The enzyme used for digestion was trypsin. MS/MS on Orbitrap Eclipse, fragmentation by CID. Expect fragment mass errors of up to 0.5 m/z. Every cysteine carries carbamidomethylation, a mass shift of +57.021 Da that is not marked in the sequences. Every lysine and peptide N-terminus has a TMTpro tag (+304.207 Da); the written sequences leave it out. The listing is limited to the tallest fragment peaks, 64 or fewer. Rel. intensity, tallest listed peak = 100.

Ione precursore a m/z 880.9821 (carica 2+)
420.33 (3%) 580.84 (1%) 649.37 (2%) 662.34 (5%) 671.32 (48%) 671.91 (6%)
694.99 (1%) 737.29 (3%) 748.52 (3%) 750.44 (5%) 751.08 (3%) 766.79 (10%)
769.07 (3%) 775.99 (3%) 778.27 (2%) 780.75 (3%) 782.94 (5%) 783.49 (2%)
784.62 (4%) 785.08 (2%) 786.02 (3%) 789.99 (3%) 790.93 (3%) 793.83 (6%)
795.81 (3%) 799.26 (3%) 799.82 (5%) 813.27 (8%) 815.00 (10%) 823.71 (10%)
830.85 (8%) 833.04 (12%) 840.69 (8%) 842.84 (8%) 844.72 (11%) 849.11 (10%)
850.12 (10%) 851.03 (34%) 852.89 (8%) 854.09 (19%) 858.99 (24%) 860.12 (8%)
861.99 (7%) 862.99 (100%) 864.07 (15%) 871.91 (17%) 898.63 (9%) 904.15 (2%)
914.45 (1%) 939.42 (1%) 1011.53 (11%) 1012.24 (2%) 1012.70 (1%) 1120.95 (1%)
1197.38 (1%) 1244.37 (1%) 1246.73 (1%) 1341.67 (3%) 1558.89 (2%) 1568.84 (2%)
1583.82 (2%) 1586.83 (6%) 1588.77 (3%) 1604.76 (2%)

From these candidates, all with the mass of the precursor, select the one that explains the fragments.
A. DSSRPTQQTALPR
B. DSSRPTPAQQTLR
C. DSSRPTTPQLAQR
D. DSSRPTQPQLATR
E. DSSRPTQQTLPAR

B - DSSRPTPAQQTLR.

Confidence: confident
Ions assigned:
y12 2+ 671.32
parent-H2O 2+ 871.91
y9 1011.53
y7 813.27
b12 1586.83
b4 750.44
b1 420.33
y12 1341.67
b12-H2O 1568.84